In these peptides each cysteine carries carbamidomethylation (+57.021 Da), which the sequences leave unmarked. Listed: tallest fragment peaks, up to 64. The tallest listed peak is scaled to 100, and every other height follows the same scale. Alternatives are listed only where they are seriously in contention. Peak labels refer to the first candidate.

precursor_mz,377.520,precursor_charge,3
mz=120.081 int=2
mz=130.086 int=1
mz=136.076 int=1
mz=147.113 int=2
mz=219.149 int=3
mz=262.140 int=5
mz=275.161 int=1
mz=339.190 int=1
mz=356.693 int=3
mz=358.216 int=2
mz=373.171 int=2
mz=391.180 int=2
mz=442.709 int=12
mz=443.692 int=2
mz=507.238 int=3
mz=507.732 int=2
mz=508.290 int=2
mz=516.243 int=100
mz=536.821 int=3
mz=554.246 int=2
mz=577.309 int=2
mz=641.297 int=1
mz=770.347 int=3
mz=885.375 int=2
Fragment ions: 147.113 (y1) | 262.140 (y2) | 391.180 (y3) | 554.246 (y4) | 442.709 (y7^2) | 516.243 (y8^2) | 577.309 (b5) | 130.086 (y1-NH3) | 373.171 (y3-H2O) | 507.238 (y8-H2O^2) | 507.732 (y8-NH3^2) | 219.149 (a2) | 120.081 (imm F) | 136.076 (imm Y)
Top candidate: VFRSSYEDK
Estimated confidence: 0.99
Molecular formula: C50H75N13O17
Calculated monoisotopic mass: 1129.5404 Da
Matched intensity: 87%
Backbone bonds with an ion: 6 of 8
Observed mass: 1129.538 Da
Stretches of unproven order: R3-S5

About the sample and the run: Experimental condition: run type: standard. For these spectra the fragmentation method was HCD. No biological sample was used; the peptides were synthesised.